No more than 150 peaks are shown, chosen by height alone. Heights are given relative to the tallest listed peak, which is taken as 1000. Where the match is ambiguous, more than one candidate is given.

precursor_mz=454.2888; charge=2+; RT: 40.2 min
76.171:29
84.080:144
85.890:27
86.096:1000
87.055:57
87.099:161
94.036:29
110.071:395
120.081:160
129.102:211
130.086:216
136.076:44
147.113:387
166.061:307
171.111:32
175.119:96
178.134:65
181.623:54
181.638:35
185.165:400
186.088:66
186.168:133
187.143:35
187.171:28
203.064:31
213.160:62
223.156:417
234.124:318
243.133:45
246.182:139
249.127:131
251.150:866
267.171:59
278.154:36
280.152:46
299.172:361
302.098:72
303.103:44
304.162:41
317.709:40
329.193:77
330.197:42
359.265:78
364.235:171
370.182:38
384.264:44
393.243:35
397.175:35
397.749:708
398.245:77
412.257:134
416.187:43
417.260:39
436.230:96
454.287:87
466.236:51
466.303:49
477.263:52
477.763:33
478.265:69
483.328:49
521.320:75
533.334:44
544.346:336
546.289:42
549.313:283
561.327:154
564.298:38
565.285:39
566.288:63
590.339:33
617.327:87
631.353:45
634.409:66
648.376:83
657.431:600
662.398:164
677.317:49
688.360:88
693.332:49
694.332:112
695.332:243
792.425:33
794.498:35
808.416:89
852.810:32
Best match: LHIGQLVK (99%)
Modified residues: none; Chemical formula: C42H74N12O10; Calculated monoisotopic mass: 906.5651 Da; Error: -2.2 ppm; Explained intensity: 67%; Precursor neutral mass: 906.563 Da; Residues whose order the peaks leave open: G4-Q5
What each peak is: 147.11 y1+, 246.18 y2+, 359.27 y3+, 544.35 y5+, 657.43 y6+, 397.75 y7++, 251.15 b2+, 364.24 b3+, 549.31 b5+, 662.40 b6+, 129.10 y1-H2O+, 130.09 y1-NH3+, 223.16 a2+, 521.32 a5+, 634.41 a6+, 454.29 precursor++, 171.11 int. IG, 185.17 int. LV-CO, 186.09 int. GQ, 213.16 int. LV, 299.17 int. IGQ, 412.26 int. IGQL, 436.23 int. HIGQ, 84.08 K-NH3 immonium, 86.10 L/I immonium, 110.07 H immonium, 87.10 L/I immonium 13C, 186.17 int. LV-CO 13C, 187.17 int. LV-CO 13C2

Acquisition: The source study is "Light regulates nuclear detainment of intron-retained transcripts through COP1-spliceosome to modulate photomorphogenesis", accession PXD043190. This sample is of Arabidopsis thaliana origin. Proteins were cut into peptides with trypsin. Note that the data were acquired on Orbitrap Fusion with HCD fragmentation.